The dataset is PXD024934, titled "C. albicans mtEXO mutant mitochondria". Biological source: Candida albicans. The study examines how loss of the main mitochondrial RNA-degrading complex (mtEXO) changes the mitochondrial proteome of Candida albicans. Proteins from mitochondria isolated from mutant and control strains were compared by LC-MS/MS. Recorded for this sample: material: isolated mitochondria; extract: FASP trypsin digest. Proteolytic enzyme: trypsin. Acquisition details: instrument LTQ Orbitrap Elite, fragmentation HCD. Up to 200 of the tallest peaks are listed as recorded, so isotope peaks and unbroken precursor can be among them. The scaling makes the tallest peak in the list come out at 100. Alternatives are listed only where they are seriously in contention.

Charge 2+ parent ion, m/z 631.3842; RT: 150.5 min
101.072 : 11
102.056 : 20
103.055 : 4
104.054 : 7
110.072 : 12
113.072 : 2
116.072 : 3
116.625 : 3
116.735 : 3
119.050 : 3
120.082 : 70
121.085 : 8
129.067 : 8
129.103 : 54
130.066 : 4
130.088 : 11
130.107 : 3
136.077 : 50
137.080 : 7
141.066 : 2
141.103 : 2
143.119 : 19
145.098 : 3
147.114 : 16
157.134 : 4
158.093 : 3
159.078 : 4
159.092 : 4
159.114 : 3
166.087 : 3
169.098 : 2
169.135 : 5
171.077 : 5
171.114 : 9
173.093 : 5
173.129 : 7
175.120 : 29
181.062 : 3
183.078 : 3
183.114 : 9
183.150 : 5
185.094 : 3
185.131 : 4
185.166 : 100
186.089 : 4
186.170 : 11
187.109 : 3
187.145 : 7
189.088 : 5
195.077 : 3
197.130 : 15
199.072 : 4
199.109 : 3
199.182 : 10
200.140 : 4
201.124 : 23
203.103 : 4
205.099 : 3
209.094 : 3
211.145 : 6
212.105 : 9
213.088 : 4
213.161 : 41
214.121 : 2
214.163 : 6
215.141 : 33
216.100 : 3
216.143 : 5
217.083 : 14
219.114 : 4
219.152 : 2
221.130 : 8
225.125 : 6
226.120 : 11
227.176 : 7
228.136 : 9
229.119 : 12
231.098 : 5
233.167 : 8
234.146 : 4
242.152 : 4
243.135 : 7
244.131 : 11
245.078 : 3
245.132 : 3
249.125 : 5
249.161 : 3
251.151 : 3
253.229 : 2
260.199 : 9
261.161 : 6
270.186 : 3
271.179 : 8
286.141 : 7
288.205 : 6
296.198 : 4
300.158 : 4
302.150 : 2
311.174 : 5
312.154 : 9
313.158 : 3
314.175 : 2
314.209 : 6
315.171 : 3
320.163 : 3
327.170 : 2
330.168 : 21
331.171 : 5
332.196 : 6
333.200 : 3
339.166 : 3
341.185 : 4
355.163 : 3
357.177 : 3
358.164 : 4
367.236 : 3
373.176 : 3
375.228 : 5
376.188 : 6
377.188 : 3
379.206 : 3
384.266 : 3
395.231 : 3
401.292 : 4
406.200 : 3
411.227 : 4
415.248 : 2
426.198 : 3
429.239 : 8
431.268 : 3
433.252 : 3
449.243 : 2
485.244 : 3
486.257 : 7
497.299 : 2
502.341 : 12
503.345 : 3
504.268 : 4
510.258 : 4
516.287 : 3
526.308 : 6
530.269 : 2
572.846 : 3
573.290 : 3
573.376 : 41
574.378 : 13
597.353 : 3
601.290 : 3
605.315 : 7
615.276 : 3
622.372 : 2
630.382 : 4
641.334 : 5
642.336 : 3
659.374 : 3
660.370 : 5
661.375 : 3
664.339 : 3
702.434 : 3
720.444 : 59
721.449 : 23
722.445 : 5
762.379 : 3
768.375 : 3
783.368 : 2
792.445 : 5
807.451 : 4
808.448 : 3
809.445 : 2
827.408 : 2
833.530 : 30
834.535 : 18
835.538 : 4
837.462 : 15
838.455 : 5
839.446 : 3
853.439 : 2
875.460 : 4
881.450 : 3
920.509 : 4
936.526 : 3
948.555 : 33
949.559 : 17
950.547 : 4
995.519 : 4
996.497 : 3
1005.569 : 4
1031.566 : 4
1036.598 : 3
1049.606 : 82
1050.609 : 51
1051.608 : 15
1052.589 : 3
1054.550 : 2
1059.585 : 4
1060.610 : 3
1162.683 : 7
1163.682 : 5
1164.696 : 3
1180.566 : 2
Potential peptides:
- VLTDLFATIIR: 99%
Mass error: +7.7 ppm | Intensity explained: 56% | Backbone bonds with an ion: 10 of 10 | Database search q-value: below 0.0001 | Protein: Metalloendopeptidase (STE23, A0A1D8PQ06) | Taxon: Candida albicans | Residues the ladder does not order: none
Assigned peaks:
120.082,immonium F
121.085,immonium F 13C
145.098,int. AT-CO
158.093,y(1)-NH3+
173.093,int. AT
175.120,y(1)+
185.166,a(2)+
186.170,a(2)+ 13C
187.145,int. LT-CO
189.088,int. TD-CO
197.130,int. LT-H2O
199.072,int. TD-H2O
199.182,int. II-CO
201.124,int. DL-CO
213.161,b(2)+
214.163,b(2)+ 13C
215.141,int. LT
216.143,int. LT 13C
217.083,int. TD
219.114,int. FA
227.176,int. II
229.119,int. DL
233.167,int. LF-CO
261.161,int. LF
271.179,y(2)-NH3+
288.205,y(2)+
296.198,b(3)-H2O+
302.150,int. FAT-H2O
314.209,b(3)+
320.163,int. FAT
330.168,int. LTD
331.171,int. LTD 13C
376.188,int. DLF
377.188,int. DLF 13C
384.266,y(3)-NH3+
401.292,y(3)+
411.227,b(4)-H2O+
429.239,b(4)+
502.341,y(4)+
503.345,y(4)+ 13C
572.846,y(10)-H2O++
573.376,y(5)+
574.378,y(5)+ 13C
622.372,precursor-H2O++
702.434,y(6)-H2O+
720.444,y(6)+
721.449,y(6)+ 13C
833.530,y(7)+
834.535,y(7)+ 13C
835.538,y(7)+ 13C2
948.555,y(8)+
949.559,y(8)+ 13C
1049.606,y(9)+
1050.609,y(9)+ 13C
1051.608,y(9)+ 13C2
1162.683,y(10)+
1163.682,y(10)+ 13C